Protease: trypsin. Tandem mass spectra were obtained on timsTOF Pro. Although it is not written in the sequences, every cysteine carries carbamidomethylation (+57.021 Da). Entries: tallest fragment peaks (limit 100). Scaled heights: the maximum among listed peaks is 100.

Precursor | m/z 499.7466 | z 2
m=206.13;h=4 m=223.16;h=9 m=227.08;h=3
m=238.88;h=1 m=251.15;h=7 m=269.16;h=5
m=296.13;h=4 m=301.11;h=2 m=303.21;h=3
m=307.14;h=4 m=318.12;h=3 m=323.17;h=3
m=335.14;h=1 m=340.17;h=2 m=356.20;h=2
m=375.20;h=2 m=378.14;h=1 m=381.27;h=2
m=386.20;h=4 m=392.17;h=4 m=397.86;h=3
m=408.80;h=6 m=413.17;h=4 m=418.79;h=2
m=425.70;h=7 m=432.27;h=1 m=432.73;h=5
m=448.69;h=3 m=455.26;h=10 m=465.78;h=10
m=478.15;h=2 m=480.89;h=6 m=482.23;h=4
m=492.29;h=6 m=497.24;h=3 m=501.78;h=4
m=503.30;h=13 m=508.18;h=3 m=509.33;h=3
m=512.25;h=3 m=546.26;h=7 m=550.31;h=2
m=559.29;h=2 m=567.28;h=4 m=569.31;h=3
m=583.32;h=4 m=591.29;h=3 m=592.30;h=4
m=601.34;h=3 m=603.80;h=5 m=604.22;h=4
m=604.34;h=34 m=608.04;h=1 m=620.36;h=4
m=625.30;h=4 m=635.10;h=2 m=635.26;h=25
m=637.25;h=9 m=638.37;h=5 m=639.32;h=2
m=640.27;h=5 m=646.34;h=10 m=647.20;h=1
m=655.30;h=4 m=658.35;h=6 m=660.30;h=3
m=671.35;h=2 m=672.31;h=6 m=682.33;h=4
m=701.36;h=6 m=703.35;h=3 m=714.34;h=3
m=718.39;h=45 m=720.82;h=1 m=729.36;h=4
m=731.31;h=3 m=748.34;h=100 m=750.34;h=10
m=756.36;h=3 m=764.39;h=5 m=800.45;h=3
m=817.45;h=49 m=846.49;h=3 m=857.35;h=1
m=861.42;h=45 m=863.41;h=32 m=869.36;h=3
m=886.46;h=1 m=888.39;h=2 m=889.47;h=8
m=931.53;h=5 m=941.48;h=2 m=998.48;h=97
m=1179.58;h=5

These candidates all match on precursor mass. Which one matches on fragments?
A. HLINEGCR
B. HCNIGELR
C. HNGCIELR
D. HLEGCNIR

A, HLINEGCR.

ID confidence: 0.99
Ion assignments: {"a2": 223.16, "b2": 251.15, "NEG internal": 301.11, "y2-NH3": 318.12, "y3": 392.17, "y5": 635.26, "y6-NH3": 731.31, "y6": 748.34, "y7": 861.42, "p": 998.48}